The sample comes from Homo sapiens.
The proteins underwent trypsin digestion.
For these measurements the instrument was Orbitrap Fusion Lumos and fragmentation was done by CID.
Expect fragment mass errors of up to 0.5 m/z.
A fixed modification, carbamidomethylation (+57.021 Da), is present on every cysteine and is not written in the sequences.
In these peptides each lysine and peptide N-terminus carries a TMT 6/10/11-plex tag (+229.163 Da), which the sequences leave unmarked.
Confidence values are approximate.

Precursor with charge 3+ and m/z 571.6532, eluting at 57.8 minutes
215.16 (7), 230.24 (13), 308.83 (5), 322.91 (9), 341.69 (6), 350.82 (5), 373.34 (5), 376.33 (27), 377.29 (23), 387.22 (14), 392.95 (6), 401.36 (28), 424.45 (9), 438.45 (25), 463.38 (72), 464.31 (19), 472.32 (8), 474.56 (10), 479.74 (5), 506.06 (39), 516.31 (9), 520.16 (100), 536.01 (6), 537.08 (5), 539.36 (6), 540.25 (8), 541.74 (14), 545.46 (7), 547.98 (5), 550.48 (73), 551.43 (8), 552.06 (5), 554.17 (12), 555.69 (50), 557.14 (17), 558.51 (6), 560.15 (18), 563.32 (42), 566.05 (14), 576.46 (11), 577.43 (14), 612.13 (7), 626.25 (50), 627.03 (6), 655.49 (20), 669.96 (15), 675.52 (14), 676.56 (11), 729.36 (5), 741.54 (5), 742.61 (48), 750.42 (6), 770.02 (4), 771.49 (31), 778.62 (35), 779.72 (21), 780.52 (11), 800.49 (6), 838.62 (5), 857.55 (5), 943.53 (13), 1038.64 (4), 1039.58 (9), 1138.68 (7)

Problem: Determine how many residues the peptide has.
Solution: 10 residues.

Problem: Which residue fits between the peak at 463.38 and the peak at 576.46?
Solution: Taking the difference yields 113.08, in agreement with leucine or isoleucine (L/I), residue mass 113.08.

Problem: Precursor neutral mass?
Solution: Taking the proton mass 1.00728 off the m/z and then multiplying by 3 gives 1711.938 Da.

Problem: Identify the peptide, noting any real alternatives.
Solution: REEACYVLSK
How sure: 95%

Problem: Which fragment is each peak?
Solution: 322.91 b3²⁺, 376.33 y1, 438.45 b5²⁺, 463.38 y2, 464.31 y2 iso1, 520.16 b6²⁺, 558.51 y3-H2O, 566.05 precursor-H2O³⁺, 576.46 y3, 626.25 b8²⁺, 655.49 y9-H2O²⁺, 675.52 y4, 838.62 y5, 857.55 b5-H2O, 1038.64 b6

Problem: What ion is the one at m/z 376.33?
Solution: m/z 376.33 is labelled y1, which refers to the last residue (K), charge 1+.

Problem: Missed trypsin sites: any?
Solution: The count is 1, after R1.

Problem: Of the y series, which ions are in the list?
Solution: y1, y2, y3, y4 and y5.